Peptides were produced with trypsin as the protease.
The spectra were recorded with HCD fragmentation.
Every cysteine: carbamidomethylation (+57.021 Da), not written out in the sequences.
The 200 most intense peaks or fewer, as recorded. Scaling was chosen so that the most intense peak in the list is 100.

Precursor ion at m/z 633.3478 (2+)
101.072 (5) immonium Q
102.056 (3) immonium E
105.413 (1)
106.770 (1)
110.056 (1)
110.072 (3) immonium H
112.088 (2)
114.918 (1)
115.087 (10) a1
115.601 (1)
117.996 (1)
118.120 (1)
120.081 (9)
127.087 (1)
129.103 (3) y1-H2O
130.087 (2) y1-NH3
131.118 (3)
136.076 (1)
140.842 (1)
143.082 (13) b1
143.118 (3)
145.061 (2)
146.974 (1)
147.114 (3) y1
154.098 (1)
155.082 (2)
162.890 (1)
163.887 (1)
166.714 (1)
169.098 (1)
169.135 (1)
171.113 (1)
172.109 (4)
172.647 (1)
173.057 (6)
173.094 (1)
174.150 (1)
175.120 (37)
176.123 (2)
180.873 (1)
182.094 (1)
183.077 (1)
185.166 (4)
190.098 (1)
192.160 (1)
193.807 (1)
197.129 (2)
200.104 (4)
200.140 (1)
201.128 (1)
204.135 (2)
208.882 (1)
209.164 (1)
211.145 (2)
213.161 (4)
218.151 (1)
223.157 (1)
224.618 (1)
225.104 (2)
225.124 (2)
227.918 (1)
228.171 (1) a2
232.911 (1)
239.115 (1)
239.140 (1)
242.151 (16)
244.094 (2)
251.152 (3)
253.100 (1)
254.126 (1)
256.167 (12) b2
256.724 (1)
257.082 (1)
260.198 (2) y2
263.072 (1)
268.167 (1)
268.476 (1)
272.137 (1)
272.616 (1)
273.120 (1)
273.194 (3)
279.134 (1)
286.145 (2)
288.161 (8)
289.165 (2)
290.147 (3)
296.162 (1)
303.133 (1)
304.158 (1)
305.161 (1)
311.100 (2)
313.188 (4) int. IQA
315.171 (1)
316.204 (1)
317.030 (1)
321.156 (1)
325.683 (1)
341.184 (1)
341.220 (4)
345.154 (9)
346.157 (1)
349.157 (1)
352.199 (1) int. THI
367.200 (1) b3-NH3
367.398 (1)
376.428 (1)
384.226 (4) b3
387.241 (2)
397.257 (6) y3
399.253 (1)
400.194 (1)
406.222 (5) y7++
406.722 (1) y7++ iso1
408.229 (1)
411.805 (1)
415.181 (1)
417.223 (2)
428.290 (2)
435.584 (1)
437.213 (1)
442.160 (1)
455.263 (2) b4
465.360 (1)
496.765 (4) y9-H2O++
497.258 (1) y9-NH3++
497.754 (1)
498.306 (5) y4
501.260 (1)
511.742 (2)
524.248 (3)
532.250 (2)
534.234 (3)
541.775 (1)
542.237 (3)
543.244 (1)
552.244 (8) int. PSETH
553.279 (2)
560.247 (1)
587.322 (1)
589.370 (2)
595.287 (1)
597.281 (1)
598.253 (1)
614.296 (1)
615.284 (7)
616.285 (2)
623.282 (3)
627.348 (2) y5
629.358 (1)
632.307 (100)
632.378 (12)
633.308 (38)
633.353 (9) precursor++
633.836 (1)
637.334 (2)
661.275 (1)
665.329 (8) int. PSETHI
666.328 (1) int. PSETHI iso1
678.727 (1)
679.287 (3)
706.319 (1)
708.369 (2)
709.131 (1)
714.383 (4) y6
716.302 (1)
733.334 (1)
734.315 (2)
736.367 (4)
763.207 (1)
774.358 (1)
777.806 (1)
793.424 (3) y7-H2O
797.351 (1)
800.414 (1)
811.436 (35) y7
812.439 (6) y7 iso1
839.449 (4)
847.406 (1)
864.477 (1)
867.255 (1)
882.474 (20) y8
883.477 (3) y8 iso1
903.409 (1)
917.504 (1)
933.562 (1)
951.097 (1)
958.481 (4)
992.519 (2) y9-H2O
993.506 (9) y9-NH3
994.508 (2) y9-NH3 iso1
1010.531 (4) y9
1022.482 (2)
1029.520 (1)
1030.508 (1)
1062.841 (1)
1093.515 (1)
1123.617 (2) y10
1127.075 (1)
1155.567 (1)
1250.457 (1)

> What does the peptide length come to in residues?
Residue count: 11.

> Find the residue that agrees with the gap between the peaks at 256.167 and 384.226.
That is a gap of 128.059, so it matches glutamine (Q) (residue mass 128.059).

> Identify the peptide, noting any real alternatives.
{"(+43.01)-VIQAPSETHIK": 0.99}

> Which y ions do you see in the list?
y1, y2, y3, y4, y5, y6, y7, y8, y9 and y10.

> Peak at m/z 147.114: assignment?
m/z 147.114 is due to y1, that is, the last residue (K), charge 1+.

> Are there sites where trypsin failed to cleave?
None were missed.

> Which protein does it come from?
Titin (TTN, Q8WZ42), residues 768 to 778.